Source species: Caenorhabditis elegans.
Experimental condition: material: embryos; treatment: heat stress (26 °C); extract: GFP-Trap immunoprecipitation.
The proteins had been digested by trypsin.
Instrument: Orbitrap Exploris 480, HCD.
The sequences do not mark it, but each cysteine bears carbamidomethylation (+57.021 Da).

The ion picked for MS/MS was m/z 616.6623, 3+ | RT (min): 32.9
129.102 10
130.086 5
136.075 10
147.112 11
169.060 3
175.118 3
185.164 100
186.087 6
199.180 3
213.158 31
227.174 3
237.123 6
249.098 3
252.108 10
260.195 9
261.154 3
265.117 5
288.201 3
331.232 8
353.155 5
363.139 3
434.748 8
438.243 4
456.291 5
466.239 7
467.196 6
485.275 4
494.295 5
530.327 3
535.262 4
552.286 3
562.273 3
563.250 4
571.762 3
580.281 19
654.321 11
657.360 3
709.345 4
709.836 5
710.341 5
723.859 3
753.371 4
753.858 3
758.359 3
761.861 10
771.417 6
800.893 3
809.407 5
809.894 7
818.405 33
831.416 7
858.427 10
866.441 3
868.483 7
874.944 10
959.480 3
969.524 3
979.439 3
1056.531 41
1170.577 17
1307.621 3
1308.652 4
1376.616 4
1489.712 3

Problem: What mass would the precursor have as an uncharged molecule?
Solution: Applying (m/z − 1.00728) × 3 yields 1846.965 Da.

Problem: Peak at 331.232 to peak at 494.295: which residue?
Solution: The spacing comes out at 163.063. That corresponds to tyrosine (Y), residue mass 163.063.

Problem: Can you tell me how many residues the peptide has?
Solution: 16 residues.

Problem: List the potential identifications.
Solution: VILSQHNPTSNYYALK, probability 99%

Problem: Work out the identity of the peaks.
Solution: 185.164 = a2, 1056.531 = y9, 818.405 = y14++, 213.158 = b2, 1170.577 = y10, 147.112 = y1, 654.321 = y11++, 129.102 = y1-H2O, 858.427 = y7, 136.075 = Y immonium, 874.944 = y15++, 252.108 = internal HN, 761.861 = y13++, 260.195 = y2, 331.232 = y3, 466.239 = internal LSQH, 809.894 = y14-NH3++, 467.196 = internal SQHN, 130.086 = y1-NH3, 353.155 = internal SQH, 494.295 = y4, 710.341 = y12-NH3++ iso1, 809.407 = y14-H2O++, 709.836 = y12-NH3++, 709.345 = y12-H2O++, 1307.621 = y11, 657.360 = y5, 959.480 = y8, 866.441 = y15-NH3++, 199.180 = internal IL-CO, 227.174 = internal IL